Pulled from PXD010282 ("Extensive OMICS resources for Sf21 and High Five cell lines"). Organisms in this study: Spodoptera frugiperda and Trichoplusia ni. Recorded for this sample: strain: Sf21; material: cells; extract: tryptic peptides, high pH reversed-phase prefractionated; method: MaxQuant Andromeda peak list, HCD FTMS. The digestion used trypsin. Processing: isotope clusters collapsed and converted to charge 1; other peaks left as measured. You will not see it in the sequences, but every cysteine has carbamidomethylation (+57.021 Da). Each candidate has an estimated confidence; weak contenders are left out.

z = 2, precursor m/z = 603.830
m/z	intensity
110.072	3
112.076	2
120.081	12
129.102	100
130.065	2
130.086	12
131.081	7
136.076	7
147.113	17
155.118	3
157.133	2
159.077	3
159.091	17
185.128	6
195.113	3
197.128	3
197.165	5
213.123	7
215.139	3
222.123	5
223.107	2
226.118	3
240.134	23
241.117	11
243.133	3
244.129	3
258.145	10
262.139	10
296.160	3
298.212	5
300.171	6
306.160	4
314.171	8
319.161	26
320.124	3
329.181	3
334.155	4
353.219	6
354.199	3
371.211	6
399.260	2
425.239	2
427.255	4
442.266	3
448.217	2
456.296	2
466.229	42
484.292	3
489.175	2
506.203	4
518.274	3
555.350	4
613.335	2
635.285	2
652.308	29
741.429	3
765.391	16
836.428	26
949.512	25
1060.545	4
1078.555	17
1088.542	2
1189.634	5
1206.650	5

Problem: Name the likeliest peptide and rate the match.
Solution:
1. KEIALWFGDK: confident, 99%

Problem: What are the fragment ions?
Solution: 120.081: immonium F | 129.102: y1-H2O | 130.086: y1-NH3 | 147.113: y1 | 157.133: int IA-CO | 159.091: immonium W | 185.128: int IA | 215.139: int EI-CO | 240.134: b2-H2O | 241.117: b2-NH3 | 243.133: int EI | 244.129: y2-H2O | 258.145: b2 | 262.139: y2 | 296.160: int EIA-H2O | 298.212: int IAL | 300.171: int LW | 306.160: int WF-CO | 314.171: int EIA | 319.161: y3 | 320.124: int FGD | 334.155: int WF | 353.219: b3-H2O | 354.199: b3-NH3 | 425.239: b4-NH3 | 427.255: int EIAL | 442.266: b4 | 448.217: y4-H2O | 466.229: y4 | 484.292: int IALW | 506.203: int WFGD | 518.274: int ALWF | 555.350: b5 | 635.285: y5-NH3 | 652.308: y5 | 741.429: b6 | 765.391: y6 | 836.428: y7 | 949.512: y8 | 1060.545: b9 | 1078.555: y9 | 1206.650: precursor

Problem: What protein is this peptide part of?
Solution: Nucleoside diphosphate kinase (LOC118262857, A0A9R0CV83, Spodoptera frugiperda), residues 152 to 161 (not unique: other genes encoding it, 1).

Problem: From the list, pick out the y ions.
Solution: y1, y2, y3, y4, y5, y6, y7, y8 and y9.

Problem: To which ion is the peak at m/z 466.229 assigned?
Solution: m/z: 466.229 | Ion: y4 | Description: the last 4 residues (FGDK), charge 1+

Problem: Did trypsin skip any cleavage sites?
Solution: Yes, 1; the enzyme did not cut after K1.